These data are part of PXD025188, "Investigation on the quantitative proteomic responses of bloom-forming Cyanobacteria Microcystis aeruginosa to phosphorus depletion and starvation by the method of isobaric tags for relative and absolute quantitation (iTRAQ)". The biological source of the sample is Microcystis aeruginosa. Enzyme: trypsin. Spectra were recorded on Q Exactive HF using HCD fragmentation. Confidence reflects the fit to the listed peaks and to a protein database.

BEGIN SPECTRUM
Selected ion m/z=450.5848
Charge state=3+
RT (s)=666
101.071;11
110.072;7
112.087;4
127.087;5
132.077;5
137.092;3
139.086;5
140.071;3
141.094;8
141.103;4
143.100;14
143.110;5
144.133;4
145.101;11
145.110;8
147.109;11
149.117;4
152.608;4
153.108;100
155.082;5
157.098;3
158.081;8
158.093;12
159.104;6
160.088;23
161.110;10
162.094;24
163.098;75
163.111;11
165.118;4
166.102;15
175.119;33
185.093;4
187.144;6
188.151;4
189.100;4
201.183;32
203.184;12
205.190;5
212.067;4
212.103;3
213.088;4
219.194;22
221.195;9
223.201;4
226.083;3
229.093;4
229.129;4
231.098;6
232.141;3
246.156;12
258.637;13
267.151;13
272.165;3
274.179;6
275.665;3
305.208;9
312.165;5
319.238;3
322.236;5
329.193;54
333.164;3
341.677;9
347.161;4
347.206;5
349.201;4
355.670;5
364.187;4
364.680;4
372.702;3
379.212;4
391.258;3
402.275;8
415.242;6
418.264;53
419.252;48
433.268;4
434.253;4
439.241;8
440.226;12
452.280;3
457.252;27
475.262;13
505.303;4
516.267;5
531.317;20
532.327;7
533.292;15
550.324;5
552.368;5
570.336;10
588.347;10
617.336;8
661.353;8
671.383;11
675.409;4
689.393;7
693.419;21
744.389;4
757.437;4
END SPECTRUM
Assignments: 101.07: Imm-Q, 112.09: Imm-R-NH3, 158.09: y1-NH3, 175.12: y1, 229.13: y2-NH3, 246.16: y2, 329.19: y3-H2O, 347.21: y3, 391.26: a1, 419.25: b1, 457.25: y4-H2O, 475.26: y4, 505.30: a2, 516.27: b2-NH3, 533.29: b2, 570.34: y5-H2O, 588.35: y5, 661.35: b3, 671.38: y6-H2O, 689.39: y6, 744.39: b4-H2O
Interpretation: (itraq8)-NNQTLQTAR (high)
Formula: C48[13C]7H96N19[15N]O19 | Monoisotopic mass: 1348.7366 Da | Precursor error: -3.0 ppm | Taxon: Microcystis aeruginosa